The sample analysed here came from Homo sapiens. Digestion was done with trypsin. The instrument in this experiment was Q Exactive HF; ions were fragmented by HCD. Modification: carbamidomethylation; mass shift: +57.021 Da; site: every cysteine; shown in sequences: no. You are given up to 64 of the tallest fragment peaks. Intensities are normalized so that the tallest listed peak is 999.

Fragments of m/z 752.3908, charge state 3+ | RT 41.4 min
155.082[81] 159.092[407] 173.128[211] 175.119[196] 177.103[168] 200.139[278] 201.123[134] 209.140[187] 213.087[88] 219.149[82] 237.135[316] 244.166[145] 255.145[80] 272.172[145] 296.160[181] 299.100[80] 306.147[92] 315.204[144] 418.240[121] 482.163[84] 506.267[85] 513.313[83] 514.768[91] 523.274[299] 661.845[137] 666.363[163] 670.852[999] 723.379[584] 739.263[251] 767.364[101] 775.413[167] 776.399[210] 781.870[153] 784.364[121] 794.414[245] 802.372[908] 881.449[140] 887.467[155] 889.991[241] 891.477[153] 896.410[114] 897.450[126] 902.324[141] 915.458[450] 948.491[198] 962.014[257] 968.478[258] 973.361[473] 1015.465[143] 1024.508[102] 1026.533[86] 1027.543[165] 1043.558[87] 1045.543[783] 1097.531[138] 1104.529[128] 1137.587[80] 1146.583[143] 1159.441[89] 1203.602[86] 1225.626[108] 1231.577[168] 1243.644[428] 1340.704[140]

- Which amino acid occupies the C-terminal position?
  Arginine [R].

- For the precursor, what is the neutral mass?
  Using (m/z − 1.00728) × 3, the mass is 2254.151 Da.

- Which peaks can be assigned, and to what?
  155.082 is internal-PG; 173.128 is internal-SI-CO; 175.119 is y1; 201.123 is internal-SI; 209.140 is a2; 237.135 is b2; 255.145 is y2-NH3; 272.172 is y2; 296.160 is internal-PPT; 513.313 is y4; 523.274 is y9++; 661.845 is y12-H2O++; 670.852 is y12++; 776.399 is y14-NH3++; 784.364 is b7-H2O; 802.372 is b7; 887.467 is a8; 891.477 is y7; 897.450 is b8-H2O; 915.458 is b8; 948.491 is y8; 1045.543 is y9; 1146.583 is y10; 1225.626 is y11-H2O; 1243.644 is y11; 1340.704 is y12

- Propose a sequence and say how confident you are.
  HVSISYDIPPTPGNTYQIPR 0.99

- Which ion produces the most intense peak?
  m/z 670.852: y12++, the last 12 residues (PPTPGNTYQIPR), charge 2+.

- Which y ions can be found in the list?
  y1, y2, y4, y7, y8, y9, y10, y11 and y12.

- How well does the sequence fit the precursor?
  Calculated m/z 752.3867 implies an error of +5.5 ppm.